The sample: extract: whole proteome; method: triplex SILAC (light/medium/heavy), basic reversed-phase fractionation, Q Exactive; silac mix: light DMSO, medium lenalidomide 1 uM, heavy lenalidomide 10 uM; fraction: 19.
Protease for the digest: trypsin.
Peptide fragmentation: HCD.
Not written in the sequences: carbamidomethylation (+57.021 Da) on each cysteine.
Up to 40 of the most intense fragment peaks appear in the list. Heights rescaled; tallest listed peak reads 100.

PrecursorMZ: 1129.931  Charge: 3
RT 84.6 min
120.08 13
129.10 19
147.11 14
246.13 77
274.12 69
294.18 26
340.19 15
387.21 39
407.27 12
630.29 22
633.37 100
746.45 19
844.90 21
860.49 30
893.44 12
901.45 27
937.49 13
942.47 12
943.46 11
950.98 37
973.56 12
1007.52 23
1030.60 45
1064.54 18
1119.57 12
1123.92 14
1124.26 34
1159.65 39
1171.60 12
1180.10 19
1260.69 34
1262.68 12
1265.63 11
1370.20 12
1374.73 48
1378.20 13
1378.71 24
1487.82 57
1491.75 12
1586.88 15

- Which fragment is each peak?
  y1: 147.11
y2: 294.18
y3: 407.27
y5: 633.37
y6: 746.45
y7: 860.49
y9: 1030.60
y10: 1159.65
y11: 1260.69
y12: 1374.73
y13: 1487.82
y14: 1586.88
b2: 274.12
b3: 387.21
b5: 630.29
b14++: 844.90
b15++: 901.45
b16++: 950.98
b17++: 1007.52
b18++: 1064.54
b24++: 1378.20
y1-H2O: 129.10
b16-NH3++: 942.47
a2: 246.13
p-H2O+++: 1123.92
p-NH3+++: 1124.26
int(LPE): 340.19
imm. F: 120.08
b24++ M+1: 1378.71

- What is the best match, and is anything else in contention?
  CLLNETTNNKNEKELVLNTEGINLPELFK (very high, 99%)

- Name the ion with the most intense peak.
  The peak at m/z 633.37 comes from y5, that is, the last 5 residues (PELFK), charge 1+.